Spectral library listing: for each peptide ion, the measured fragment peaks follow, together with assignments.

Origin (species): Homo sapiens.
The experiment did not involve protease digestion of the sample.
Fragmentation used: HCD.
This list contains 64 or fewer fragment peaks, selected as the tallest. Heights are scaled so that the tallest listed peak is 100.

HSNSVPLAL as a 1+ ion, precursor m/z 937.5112
110.071  27 immonium H
129.102  2
138.054  2
178.253  3
178.273  3
183.150  7 int(PL-CO)
197.104  2 a2
202.083  4 int(SN)
211.144  10 int(PL)
224.114  2
225.098  33 b2
229.119  2
237.135  2
243.135  3
271.104  6 int(SNS-H2O)
272.172  2
279.145  2
282.181  10 int(PLA)
286.139  3
289.116  3 int(SNS)
291.120  12
301.152  2 int(NSV)
303.122  4
309.129  2
321.131  10
324.167  2
339.141  18 b3
370.172  5
390.152  6
393.187  2
398.180  3 a4
408.163  41 b4-H2O
413.276  21 y4
426.173  34 b4
461.223  4
462.210  5
467.234  2
479.236  32
480.220  4
489.220  16
490.205  4
495.230  3
497.247  39 a5
500.272  2
507.231  100 b5-H2O
508.211  4 b5-NH3
525.242  41 b5
604.285  2 b6-H2O
619.328  3
622.295  2 b6
704.382  4
707.372  4
717.372  3 b7-H2O
735.381  6 b7
778.418  3 a8
788.405  3 b8-H2O
789.443  5
806.414  6 b8
834.500  3
874.482  3
901.524  3
902.466  2
918.539  3
919.536  15
Confidence: 99%

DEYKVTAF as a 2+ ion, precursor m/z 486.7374
110.071  1
120.071  3
120.081  77 immonium F
129.103  23
136.076  24 immonium Y
149.060  4
159.113  9
163.796  3
166.087  100 y1
173.092  5 int(TA)
178.267  12
181.061  13
184.021  2
187.108  4
199.070  15
201.123  4 int(VT)
217.082  66 a2
237.124  18 y2
245.077  36 b2
254.150  5 int(VTA-H2O)
270.860  3
272.162  3 int(VTA)
292.166  23 int(YK)
307.762  3
315.328  3
319.684  3
329.223  4
357.213  4
373.224  5
375.532  3
391.235  10 int(YKV)
400.258  9 int(KVTA)
402.226  3
408.141  4 b3
416.214  3
428.252  4
446.272  7
492.287  8 int(YKVT)
504.119  3
524.835  3
536.237  5 b4
545.304  4
559.358  5
563.320  12
565.341  13 y5
617.298  9 b5-H2O
635.308  6 b5
636.320  5
688.400  8
690.302  3
710.386  4 y6-H2O
718.342  8 b6-H2O
728.402  14 y6
730.599  4
736.357  10 b6
738.958  4
787.473  12
789.396  5
807.398  5 b7
808.384  4
889.842  4
901.638  4
913.781  4
928.161  4
Confidence: 99%

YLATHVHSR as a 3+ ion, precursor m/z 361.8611
110.064  5
110.071  71 immonium H
115.086  8
119.049  3
120.081  15
129.102  41
130.086  10
131.082  4
136.065  5
136.076  100 immonium Y
145.097  17
147.043  7
147.113  10
157.134  8
175.119  35 y1
178.255  9
183.113  15
193.665  6
209.140  11 int(HV-CO)
212.638  6
237.084  4
237.135  12 int(HV)
239.115  12 int(TH)
249.160  14 a2
262.151  9 y2
271.844  7
286.518  8
289.011  7
302.040  17
309.511  8
310.151  12 int(ATH)
316.866  19
318.173  25 y5++
320.048  6
323.861  10
329.532  21
331.540  14
338.191  8
340.544  29
356.214  8
368.694  16 y6++
396.481  6
397.756  7
399.206  32 y3
404.215  12 y7++
422.262  11
428.252  7
428.745  8
439.622  6
441.861  6
443.274  7
453.763  10
469.320  7
478.915  7
492.766  8
497.324  11
498.276  41 y4
575.791  7
635.343  14 y5
653.708  7
687.651  7
746.465  8
805.720  7
1034.743  8
Confidence: 99%